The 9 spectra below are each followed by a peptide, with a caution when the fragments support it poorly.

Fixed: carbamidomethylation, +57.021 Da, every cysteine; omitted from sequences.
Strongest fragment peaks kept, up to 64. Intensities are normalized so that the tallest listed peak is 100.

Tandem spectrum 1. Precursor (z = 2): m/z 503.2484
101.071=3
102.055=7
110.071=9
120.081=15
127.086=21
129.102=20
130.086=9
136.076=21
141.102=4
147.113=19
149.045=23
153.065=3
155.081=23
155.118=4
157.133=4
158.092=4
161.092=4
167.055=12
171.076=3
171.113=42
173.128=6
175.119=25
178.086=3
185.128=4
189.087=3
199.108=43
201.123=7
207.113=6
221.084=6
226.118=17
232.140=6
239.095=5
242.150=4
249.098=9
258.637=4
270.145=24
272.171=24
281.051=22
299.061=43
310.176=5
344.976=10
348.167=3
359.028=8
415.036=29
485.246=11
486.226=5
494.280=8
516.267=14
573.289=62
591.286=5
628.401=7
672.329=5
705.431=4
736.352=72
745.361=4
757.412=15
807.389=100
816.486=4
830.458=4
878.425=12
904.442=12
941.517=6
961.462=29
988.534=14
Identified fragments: y1 (175.119); y2 (232.140); y4 (516.267); y4 2+ (258.637); y5 (573.289); y6 (736.352); y7 (807.389); y8 (878.425); b2 (199.108); b3 (270.145); y1-NH3 (158.092); a2 (171.113); a3 (242.150); H immonium (110.071); F immonium (120.081); Y immonium (136.076)
Peptide: [Delta:H(2)C(2)]-TAAYGHFGR
ID confidence: 0.50
Neutral mass: 1004.482 Da

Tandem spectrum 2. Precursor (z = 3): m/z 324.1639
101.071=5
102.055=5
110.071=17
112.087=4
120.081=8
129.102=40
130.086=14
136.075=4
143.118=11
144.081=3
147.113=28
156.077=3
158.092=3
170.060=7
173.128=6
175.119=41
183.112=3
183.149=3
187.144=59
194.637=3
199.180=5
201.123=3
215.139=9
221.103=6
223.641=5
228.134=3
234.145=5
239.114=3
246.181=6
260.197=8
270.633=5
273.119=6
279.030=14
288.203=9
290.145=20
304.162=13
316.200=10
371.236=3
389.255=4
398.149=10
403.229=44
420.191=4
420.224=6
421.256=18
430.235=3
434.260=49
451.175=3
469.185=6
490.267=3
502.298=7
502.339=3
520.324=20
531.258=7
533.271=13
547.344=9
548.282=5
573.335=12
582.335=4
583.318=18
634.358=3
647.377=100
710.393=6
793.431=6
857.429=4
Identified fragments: y1 (175.119); y2 (290.145); y3 (403.229); y4 (502.298); y5 (573.335); y6 (710.393); y7 (857.429); b3 (398.149); b4 (469.185); y1-NH3 (158.092); y2-NH3 (273.119); y7-CH4SO (793.431); b4-H2O (451.175); internal-HAVI (421.256); H immonium (110.071); R-NH3 immonium (112.087)
Peptide: [Acetyl]-AM[Oxidation]HAVIDR
ID confidence: 0.85
Bond coverage: 7 of 7
Neutral mass: 969.470 Da

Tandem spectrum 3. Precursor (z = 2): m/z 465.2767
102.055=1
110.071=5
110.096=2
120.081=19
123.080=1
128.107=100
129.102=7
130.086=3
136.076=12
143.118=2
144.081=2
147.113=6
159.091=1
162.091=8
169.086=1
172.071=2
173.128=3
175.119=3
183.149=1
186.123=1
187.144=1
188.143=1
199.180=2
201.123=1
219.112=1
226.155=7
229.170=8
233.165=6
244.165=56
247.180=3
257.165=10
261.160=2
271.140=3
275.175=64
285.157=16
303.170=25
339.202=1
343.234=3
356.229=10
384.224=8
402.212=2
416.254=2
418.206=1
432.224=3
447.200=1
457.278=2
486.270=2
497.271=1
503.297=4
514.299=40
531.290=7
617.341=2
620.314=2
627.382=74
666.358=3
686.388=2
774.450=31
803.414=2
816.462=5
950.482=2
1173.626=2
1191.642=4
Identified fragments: y1 (147.113); y2 (244.165); y3 (343.234); y4 (457.278); y5 (514.299); y6 (627.382); y7 (774.450); b2 (303.170); b3 (416.254); b6 (686.388); y1-H2O (129.102); y1-NH3 (130.086); y2-H2O (226.155); y5-NH3 (497.271); b2-H2O (285.157); a1 (128.107); a2 (275.175); internal-GN (172.071); internal-FI-CO (233.165); internal-FI (261.160); internal-GNV (271.140); internal-IGNV (384.224); internal-FIGN (432.224); F immonium (120.081)
Peptide: [Acetyl]-LFIGNVPK
ID confidence: 0.85
Bond coverage: 7 of 7
Neutral mass: 928.539 Da

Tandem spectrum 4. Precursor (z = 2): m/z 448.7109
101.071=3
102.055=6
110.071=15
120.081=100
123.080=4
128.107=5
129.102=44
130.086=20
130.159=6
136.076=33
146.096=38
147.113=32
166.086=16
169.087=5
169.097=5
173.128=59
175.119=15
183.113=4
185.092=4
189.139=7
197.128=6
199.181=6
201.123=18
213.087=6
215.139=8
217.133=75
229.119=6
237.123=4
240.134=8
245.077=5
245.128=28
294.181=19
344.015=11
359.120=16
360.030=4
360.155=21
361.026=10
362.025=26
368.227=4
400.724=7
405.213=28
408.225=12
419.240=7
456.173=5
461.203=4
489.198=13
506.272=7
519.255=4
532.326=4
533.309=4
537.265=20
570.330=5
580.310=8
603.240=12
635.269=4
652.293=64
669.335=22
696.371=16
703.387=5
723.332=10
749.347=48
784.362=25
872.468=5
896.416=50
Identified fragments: no assignments
Peptide: none found
Neutral mass: 895.407 Da

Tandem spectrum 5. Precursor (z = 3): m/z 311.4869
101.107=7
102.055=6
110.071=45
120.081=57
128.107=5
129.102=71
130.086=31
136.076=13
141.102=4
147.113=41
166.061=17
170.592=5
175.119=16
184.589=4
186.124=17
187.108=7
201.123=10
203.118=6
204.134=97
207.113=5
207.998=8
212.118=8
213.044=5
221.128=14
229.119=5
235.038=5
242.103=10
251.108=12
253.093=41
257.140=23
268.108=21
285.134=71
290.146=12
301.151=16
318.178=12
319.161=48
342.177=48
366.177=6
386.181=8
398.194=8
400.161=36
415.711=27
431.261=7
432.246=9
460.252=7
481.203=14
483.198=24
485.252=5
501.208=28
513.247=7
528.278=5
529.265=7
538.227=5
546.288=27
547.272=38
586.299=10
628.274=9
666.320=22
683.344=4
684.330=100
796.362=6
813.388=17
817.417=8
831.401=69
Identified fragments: y1 (147.113); y2 (204.134); y3 (319.161); y4 (432.246); y5 (547.272); y6 (684.330); y7 (831.401); b3 (386.181); b4 (501.208); b4 2+ (251.108); y1-H2O (129.102); y1-NH3 (130.086); y2-H2O (186.124); y2-NH3 (187.108); y3-H2O (301.151); y5-H2O (529.265); y6-H2O (666.320); y7-H2O (813.388); b3-H2O 2+ (184.589); b4-H2O (483.198); b4-H2O 2+ (242.103); a2 (221.128); internal-DL-CO (201.123); internal-DL (229.119); internal-HD (253.093); internal-FH-CO (257.140); internal-FH (285.134); internal-HDL (366.177); internal-FHD (400.161); internal-HDLN[Deamidated] (481.203); internal-FHDL (513.247); K immonium (101.107); H immonium (110.071); F immonium (120.081)
Peptide: TFHDLN[Deamidated]GK
ID confidence: 0.98
Bond coverage: 7 of 7
Neutral mass: 931.439 Da

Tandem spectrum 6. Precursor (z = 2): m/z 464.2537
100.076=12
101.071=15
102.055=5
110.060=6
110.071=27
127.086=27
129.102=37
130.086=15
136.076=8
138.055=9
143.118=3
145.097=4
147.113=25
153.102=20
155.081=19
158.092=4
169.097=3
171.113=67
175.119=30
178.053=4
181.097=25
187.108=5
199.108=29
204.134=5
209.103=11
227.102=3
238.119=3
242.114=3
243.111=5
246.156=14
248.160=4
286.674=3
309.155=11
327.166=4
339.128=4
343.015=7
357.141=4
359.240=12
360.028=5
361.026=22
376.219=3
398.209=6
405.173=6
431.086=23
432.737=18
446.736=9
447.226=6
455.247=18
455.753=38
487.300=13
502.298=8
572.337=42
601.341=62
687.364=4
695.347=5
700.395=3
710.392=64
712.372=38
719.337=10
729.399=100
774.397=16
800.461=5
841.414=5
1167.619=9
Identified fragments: y1 (175.119); y2 (246.156); y3 (359.240); y4 (487.300); y5 (601.341); y6 (729.399); b2 (199.108); b3 (327.166); y1-NH3 (158.092); y6-NH3 (712.372); b2-H2O (181.097); b3-H2O (309.155); a2 (171.113); prec-H2O 2+ (455.247); internal-QN (243.111); Q immonium (101.071)
Peptide: [Delta:H(2)C(2)]-ATQNQLAR
ID confidence: 0.85
Bond coverage: 6 of 7
Neutral mass: 926.493 Da

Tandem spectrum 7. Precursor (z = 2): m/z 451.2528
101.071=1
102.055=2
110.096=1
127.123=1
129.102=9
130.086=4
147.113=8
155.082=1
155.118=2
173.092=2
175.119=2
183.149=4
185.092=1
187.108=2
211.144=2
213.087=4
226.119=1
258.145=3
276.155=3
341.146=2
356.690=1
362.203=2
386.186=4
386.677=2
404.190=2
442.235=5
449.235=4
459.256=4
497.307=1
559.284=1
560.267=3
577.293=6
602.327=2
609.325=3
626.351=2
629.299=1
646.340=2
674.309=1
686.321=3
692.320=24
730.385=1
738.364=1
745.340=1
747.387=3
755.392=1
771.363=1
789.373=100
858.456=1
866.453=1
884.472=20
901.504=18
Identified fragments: y1 (147.113); y2 (276.155); b5 (497.307); b6 (626.351); b7 (755.392); y1-H2O (129.102); y1-NH3 (130.086); y2-H2O (258.145); b6-NH3 (609.325); b7-NH3 (738.364); prec (901.504); E immonium (102.055)
Peptide: KPVATEEK
ID confidence: 0.75
Neutral mass: 900.491 Da

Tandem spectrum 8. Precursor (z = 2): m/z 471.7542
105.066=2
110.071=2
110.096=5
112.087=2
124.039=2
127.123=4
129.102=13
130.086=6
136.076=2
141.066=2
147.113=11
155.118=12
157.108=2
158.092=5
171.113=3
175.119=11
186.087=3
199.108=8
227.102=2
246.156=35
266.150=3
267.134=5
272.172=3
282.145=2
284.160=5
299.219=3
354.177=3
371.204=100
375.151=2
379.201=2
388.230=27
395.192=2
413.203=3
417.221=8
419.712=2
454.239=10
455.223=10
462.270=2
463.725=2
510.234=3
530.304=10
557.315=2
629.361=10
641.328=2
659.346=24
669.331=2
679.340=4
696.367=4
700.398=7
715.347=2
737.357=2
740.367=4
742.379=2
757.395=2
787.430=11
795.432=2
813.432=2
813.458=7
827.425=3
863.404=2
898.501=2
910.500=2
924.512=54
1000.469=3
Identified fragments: y1 (175.119); y4 (417.221); y5 (530.304); y6 (659.346); b2 (284.160); b3 (413.203); y1-H2O (157.108); y1-NH3 (158.092); b2-H2O (266.150); b2-NH3 (267.134); b3-H2O (395.192); R-NH3 immonium (112.087)
Peptide: [Delta:H(2)C(2)]-EKEIANGR
ID confidence: 0.75
Neutral mass: 941.494 Da

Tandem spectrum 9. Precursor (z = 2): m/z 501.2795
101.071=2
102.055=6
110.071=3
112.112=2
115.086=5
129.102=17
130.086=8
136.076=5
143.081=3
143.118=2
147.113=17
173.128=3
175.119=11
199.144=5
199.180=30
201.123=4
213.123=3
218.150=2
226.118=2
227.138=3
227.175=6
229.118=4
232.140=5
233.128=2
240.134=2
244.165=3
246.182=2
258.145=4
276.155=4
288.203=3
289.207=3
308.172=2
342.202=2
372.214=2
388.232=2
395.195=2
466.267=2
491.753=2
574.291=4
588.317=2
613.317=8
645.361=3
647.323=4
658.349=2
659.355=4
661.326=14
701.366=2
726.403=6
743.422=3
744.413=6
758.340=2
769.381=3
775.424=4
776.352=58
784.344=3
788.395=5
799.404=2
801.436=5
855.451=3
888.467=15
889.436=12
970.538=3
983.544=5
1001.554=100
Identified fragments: y1 (147.113); y2 (276.155); y5 (647.323); y6 (775.424); b2 (227.138); b5 (613.317); b6 (726.403); b7 (855.451); y1-H2O (129.102); y1-NH3 (130.086); y2-H2O (258.145); y3-NH3 (372.214); b4-H2O (466.267); a1 (112.112); a2 (199.144); prec (1001.554); E immonium (102.055)
Peptide: [Delta:H(2)C(2)]-LSKEEIEK
ID confidence: 0.30
Neutral mass: 1000.544 Da

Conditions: The biological source of the sample is Nicotiana benthamiana. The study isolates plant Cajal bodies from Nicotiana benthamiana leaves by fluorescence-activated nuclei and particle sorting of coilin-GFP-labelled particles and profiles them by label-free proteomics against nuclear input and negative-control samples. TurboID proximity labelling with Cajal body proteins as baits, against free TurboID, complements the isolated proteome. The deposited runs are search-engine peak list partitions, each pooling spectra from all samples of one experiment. The proteins had been digested by trypsin. Note that fragments of known charge are reported as if singly charged.